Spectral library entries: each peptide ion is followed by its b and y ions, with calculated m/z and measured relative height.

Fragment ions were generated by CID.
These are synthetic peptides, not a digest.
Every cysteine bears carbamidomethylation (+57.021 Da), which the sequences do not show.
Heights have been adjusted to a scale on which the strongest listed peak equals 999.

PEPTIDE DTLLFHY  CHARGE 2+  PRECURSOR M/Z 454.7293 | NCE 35
mz[182.081] = 70 "y1"
mz[217.082] = 340 "b2"
mz[319.140] = 110 "y2"
mz[330.166] = 280 "b3"
mz[346.692] = 110 "y5^2"
mz[364.192] = 20 "b6^2"
mz[397.216] = 40 "y6^2"
mz[443.250] = 470 "b4"
mz[466.208] = 869 "y3"
mz[579.293] = 999 "y4"
mz[590.318] = 50 "b5"
mz[692.377] = 849 "y5"
mz[727.377] = 90 "b6"

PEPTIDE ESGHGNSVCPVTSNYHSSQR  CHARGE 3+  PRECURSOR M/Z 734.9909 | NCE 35
mz[303.178] = 29 "y2"
mz[307.654] = 29 "y5^2"
mz[389.186] = 29 "y6^2"
mz[390.210] = 118 "y3"
mz[411.162] = 88 "b4"
mz[446.207] = 88 "y7^2"
mz[464.683] = 29 "b9^2"
mz[477.242] = 411 "y4"
mz[489.723] = 88 "y8^2"
mz[540.247] = 588 "y9^2"
mz[582.227] = 88 "b6"
mz[613.267] = 59 "b12^2"
mz[614.300] = 441 "y5"
mz[638.307] = 617 "y11^2"
mz[656.783] = 88 "b13^2"
mz[669.259] = 59 "b7"
mz[713.804] = 118 "b14^2"
mz[718.323] = 999 "y12^2"
mz[768.327] = 235 "b8"
mz[777.364] = 235 "y6"
mz[811.373] = 206 "y14^2"
mz[863.866] = 59 "b16^2"
mz[868.394] = 294 "y15^2"
mz[891.407] = 235 "y7"
mz[896.905] = 793 "y16^2"
mz[907.382] = 29 "b17^2"
mz[928.358] = 264 "b9"
mz[978.439] = 323 "y8"
mz[1079.486] = 529 "y9"
mz[1124.479] = 59 "b11"
mz[1178.555] = 59 "y10"
mz[1275.608] = 235 "y11"

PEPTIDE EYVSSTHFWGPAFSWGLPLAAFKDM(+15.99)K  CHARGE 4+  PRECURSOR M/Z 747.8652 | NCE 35
mz[293.113] = 20 "b2"
mz[294.148] = 40 "y2"
mz[346.188] = 40 "y9^3"
mz[409.175] = 10 "y3"
mz[464.916] = 20 "y12^3"
mz[493.927] = 30 "y13^3"
mz[518.778] = 60 "y9^2"
mz[537.270] = 20 "y4"
mz[542.950] = 80 "y14^3"
mz[569.254] = 10 "b9^2"
mz[575.320] = 50 "y10^2"
mz[597.764] = 10 "b10^2"
mz[598.980] = 729 "y16^3"
mz[603.831] = 290 "y11^2"
mz[617.987] = 410 "y17^3"
mz[646.291] = 10 "b11^2"
mz[680.013] = 50 "y18^3"
mz[681.809] = 30 "b12^2"
mz[684.339] = 20 "y5"
mz[696.871] = 430 "y12^2"
mz[729.036] = 40 "y19^3"
mz[740.387] = 170 "y13^2"
mz[755.376] = 10 "y6"
mz[774.722] = 30 "y20^3"
mz[798.859] = 20 "b14^2"
mz[804.352] = 10 "b7"
mz[808.405] = 140 "y21^3"
mz[813.921] = 490 "y14^2"
mz[837.416] = 280 "y22^3"
mz[849.440] = 110 "y15^2"
mz[860.762] = 50 "b23^3"
mz[866.426] = 999 "y23^3"
mz[897.966] = 310 "y16^2"
mz[899.104] = 50 "b24^3"
mz[899.449] = 490 "y24^3"
mz[926.477] = 370 "y17^2"
mz[953.804] = 20 "y25^3"
mz[1019.516] = 20 "y18^2"
mz[1036.550] = 30 "y9"
mz[1137.500] = 10 "b9"
mz[1194.521] = 10 "b10"

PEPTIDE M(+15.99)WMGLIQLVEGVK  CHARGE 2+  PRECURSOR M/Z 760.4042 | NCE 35
mz[303.203] = 146 "y3"
mz[334.122] = 312 "b2"
mz[386.732] = 42 "y7^2"
mz[432.245] = 229 "y4"
mz[443.274] = 21 "y8^2"
mz[465.162] = 437 "b3"
mz[499.816] = 42 "y9^2"
mz[522.184] = 104 "b4"
mz[528.327] = 62 "y10^2"
mz[531.314] = 229 "y5"
mz[593.847] = 208 "y11^2"
mz[635.268] = 270 "b5"
mz[644.398] = 229 "y6"
mz[686.886] = 125 "y12^2"
mz[748.352] = 354 "b6"
mz[772.456] = 437 "y7"
mz[876.411] = 146 "b7"
mz[885.540] = 520 "y8"
mz[989.495] = 104 "b8"
mz[998.624] = 146 "y9"
mz[1055.646] = 999 "y10"
mz[1088.563] = 208 "b9"
mz[1186.686] = 520 "y11"
mz[1217.606] = 83 "b10"
mz[1274.627] = 62 "b11"
mz[1372.766] = 62 "y12"
mz[1373.696] = 354 "b12"